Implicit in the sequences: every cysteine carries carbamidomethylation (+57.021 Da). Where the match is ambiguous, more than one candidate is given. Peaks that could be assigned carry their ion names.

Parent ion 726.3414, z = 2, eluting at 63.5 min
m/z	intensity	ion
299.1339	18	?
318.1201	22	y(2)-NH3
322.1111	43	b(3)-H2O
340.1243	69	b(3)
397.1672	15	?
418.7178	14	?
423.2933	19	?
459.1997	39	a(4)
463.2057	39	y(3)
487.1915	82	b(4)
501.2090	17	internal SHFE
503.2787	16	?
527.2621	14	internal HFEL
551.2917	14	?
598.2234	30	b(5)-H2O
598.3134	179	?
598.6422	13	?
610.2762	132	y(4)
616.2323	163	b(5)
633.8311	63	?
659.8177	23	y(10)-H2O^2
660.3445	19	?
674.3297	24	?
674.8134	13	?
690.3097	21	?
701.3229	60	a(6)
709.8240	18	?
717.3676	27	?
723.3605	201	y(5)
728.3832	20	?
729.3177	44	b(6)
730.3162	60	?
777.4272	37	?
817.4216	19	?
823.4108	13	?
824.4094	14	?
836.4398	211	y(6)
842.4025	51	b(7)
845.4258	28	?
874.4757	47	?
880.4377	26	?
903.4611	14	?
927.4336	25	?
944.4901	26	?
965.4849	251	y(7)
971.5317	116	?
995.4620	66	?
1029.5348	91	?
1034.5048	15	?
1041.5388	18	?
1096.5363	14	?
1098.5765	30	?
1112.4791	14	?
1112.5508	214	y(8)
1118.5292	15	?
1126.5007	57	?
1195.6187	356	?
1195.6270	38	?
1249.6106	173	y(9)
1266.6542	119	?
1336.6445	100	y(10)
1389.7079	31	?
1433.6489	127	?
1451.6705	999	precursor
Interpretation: DSHFELLFQCR
Confidence: 0.99
Molecular formula: C64H94N18O19S | Calculated mass: 1450.6663 Da | Intensity explained: 61% | Observed mass: 1450.668 Da | Stretches of unproven order: Q9-R11
Probably mixed in: LAAPGPVQGWEGIR, charge 2, m/z 725.89; its peaks: 660.34 (y(5)), 717.37 (y(6)), 845.43 (y(7)), 944.49 (y(8)), 1041.54 (y(9)), 1195.62 (y(11)), 1266.65 (y(12))

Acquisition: The digestion used trypsin. The experiment used timsTOF Pro as its mass spectrometer.